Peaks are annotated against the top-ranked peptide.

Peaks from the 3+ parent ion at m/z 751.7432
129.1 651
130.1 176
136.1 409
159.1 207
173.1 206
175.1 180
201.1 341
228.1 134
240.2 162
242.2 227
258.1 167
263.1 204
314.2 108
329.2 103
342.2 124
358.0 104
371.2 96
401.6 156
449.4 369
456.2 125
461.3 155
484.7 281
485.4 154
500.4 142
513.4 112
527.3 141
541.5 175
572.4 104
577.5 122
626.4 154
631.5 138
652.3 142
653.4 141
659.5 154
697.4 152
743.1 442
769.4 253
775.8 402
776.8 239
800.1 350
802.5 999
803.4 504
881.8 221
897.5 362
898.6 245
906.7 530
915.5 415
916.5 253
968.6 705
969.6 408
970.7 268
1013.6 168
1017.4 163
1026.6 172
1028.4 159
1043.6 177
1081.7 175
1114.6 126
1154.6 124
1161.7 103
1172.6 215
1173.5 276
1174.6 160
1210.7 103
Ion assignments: 461.3 -> y3 | 802.5 -> y6 | 915.5 -> y7 | 1043.6 -> y8 | 1172.6 -> y9 | 906.7 -> y16^2+ | 201.1 -> b2 | 314.2 -> b3 | 626.4 -> b6 | 697.4 -> b7 | 897.5 -> b9 | 449.4 -> b9^2+ | 968.6 -> b10 | 484.7 -> b10^2+ | 1081.7 -> b11 | 541.5 -> b11^2+ | 1210.7 -> b12 | 129.1 -> y1-H2O | 1154.6 -> y9-H2O | 173.1 -> a2 | 159.1 -> immonium W | 803.4 -> y6 M+1 | 898.6 -> b9 M+1 | 916.5 -> y7 M+1 | 969.6 -> b10 M+1
Proposed peptide: SLLKPSAAEAIEQLPEDWKK, 0.99
Elemental formula: C102H165N25O32; Calculated monoisotopic mass: 2252.2052 Da; Intensity explained: 53%; Cleavages seen: 12 of 19; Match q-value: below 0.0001; Source protein: Serine/threonine-protein kinase LMTK2 (Lmtk2, Q3TYD6); Species: Mus musculus; Measured neutral mass: 2252.208 Da; Residues whose order the peaks leave open: S1-L2, P5-S6, A8-E9, P15-D17, W18-K20

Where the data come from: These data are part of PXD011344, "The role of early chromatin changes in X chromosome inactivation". The specimen is from Mus musculus. Digested with trypsin. Acquired on Orbitrap Fusion with HCD. Expect fragment mass errors of up to 0.5 m/z.